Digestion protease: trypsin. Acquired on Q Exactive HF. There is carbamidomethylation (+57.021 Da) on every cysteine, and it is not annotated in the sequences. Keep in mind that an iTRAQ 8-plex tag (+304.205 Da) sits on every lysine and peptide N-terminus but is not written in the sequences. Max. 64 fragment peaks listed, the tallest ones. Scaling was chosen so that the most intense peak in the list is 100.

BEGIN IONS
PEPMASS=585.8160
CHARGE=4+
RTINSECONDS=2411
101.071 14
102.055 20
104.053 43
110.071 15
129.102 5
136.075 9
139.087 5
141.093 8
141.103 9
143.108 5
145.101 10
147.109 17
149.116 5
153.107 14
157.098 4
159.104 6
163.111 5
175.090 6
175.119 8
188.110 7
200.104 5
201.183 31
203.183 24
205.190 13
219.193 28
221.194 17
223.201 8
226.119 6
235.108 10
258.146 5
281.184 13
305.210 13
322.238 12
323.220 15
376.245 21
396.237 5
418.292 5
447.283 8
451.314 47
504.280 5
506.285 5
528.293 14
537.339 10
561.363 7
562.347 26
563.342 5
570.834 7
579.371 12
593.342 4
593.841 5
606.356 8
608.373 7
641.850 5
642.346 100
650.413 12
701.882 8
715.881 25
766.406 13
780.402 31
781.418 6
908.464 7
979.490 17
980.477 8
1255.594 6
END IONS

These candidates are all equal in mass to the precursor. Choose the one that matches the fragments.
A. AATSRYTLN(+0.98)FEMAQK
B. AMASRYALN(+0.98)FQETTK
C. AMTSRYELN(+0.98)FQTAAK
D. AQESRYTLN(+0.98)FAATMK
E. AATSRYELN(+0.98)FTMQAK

Option A: AATSRYTLN(+0.98)FEMAQK. Compare the matched b and y ions: 10 for A, 5 for B, 2 for C, 2 for D and 6 for E.

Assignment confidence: 0.98
Peak identities: y1 at 451.314; y2 at 579.371; y3 at 650.413; b1 at 376.245; b2 at 447.283; b5²⁺ at 396.237; b7²⁺ at 528.293; b9²⁺ at 642.346; b10²⁺ at 715.881; b11²⁺ at 780.402; y2-H2O at 561.363; y2-NH3 at 562.347; int(AQ) at 200.104; Imm-Q at 101.071; Imm-E at 102.055; Imm-M at 104.053; Imm-Y at 136.075; tag ion at 305.210